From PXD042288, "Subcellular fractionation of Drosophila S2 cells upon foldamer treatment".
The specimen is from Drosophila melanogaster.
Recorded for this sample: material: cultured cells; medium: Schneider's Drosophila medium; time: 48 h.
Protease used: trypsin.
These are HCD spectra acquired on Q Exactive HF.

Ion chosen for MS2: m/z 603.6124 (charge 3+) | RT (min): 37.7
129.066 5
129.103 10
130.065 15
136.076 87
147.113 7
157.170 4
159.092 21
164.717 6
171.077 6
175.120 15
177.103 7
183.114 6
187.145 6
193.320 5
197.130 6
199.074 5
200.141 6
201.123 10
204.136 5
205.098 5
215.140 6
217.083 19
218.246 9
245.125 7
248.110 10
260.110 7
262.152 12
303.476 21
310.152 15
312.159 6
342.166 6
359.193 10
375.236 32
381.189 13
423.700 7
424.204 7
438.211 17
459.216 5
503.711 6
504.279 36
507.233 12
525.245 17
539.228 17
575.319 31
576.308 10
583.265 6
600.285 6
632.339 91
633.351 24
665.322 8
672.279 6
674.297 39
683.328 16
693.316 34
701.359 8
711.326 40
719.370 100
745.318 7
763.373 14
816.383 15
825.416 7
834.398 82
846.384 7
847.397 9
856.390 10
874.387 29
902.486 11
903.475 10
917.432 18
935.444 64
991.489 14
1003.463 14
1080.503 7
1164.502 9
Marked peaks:
175.12,y1 +R
262.15,y2 +S
375.24,y3 +L
504.28,y4 +E
575.32,y5 +A
632.34,y6 +G
719.37,y7 +S
834.40,y8 +D
935.44,y9 +T
310.15,b3 +ATH
381.19,b4 +A
438.21,b5 +G
525.25,b6 +S
711.33,b7 +W
874.39,b8 +Y
245.13,y2-NH3
701.36,y7-H2O
816.38,y8-H2O
917.43,y9-H2O
1080.50,y10-H2O
507.23,b6-H2O
693.32,b7-H2O
683.33,a7
129.07,int(AG)
183.11,int(LS-H2O)
199.07,int(TD-H2O)
201.12,int(LS)
217.08,int(TD)
136.08,imm. Y
159.09,imm. W
Interpretation: ATHAGSWYTDSGAELSR
Posterior probability: 0.99
PTMs: none | Molecular formula: C77H113N23O28 | Calculated monoisotopic mass: 1807.8125 Da | Precursor mass error: +1.6 ppm | Bond coverage: 14 of 16 | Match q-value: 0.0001 | Protein: Protein MEMO1 (dMEMO, Q9VG04) | Location: 6-22 | Protein's organism: Drosophila melanogaster | Observed mass: 1807.815 Da